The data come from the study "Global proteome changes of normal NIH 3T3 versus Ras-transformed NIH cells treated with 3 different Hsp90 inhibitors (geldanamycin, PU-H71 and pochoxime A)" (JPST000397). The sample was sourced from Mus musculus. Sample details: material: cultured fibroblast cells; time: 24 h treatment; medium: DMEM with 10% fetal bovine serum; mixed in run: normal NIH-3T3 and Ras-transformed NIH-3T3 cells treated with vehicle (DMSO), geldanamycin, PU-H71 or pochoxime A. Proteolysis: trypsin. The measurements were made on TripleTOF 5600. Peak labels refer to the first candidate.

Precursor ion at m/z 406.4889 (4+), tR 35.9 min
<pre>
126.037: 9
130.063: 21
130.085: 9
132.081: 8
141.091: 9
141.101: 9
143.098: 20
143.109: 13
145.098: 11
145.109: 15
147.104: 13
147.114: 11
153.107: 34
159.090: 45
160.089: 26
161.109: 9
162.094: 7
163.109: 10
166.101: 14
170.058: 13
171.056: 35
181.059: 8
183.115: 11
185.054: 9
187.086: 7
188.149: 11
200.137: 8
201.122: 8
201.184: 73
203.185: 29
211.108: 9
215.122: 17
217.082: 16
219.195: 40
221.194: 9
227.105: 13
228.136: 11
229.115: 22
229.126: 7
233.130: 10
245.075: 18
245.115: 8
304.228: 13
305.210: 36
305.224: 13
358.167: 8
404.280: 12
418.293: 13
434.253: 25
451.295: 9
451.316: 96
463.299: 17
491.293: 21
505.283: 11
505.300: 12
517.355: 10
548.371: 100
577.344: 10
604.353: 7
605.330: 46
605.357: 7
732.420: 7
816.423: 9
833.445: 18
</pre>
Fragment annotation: 548.371 (y_2) | 451.316 (y_1) | 605.330 (b_2) | 159.090 (immonium W) | 305.210 (tag ion) | 491.293 (b_1) | 833.445 (b_4) | 463.299 (a_1) | 577.344 (a_2) | 816.423 (b_4-17)
Top candidate: [+304.2054]-WNLDELPK[+304.2054] (99%)
Mass error: -1.5 ppm | Explained intensity: 34% | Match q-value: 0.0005 | Observed mass: 1621.926 Da